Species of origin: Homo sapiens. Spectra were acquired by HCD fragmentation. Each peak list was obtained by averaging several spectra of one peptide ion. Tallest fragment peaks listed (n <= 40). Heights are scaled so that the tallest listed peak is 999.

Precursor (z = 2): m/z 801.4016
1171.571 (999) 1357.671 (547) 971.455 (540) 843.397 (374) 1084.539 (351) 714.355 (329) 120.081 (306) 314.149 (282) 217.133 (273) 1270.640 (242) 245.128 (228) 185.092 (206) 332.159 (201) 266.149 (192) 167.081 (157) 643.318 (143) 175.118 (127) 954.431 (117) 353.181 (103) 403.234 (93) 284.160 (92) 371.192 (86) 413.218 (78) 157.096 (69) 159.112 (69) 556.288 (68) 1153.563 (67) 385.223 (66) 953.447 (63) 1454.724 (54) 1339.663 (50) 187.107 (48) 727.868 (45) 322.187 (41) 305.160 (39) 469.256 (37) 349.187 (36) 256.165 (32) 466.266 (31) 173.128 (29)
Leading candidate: FPSVSLQEASSFFR
Posterior probability: 99%
Mods: none; Molecular formula: C74H108N18O22; Explained intensity: 96%
Fragment assignments: {"120.081": "Imm-F", "157.096": "int. PS-CO", "159.112": "int. SV-CO", "167.081": "int. PS-H2O", "175.118": "y1", "185.092": "int. PS", "187.107": "int. SV", "217.133": "a2", "245.128": "b2", "266.149": "int. PSV-H2O", "284.160": "int. PSV", "305.160": "y2-NH3", "314.149": "b3-H2O", "322.187": "y2", "332.159": "b3", "353.181": "int. LQE-H2O", "371.192": "int. LQE", "413.218": "b4-H2O", "469.256": "y3", "556.288": "y4", "643.318": "y5", "714.355": "y6", "727.868": "y13 2+", "843.397": "y7", "953.447": "y8-H2O", "954.431": "y8-NH3", "971.455": "y8", "1084.539": "y9", "1153.563": "y10-H2O", "1171.571": "y10", "1270.640": "y11", "1339.663": "y12-H2O", "1357.671": "y12", "1454.724": "y13"}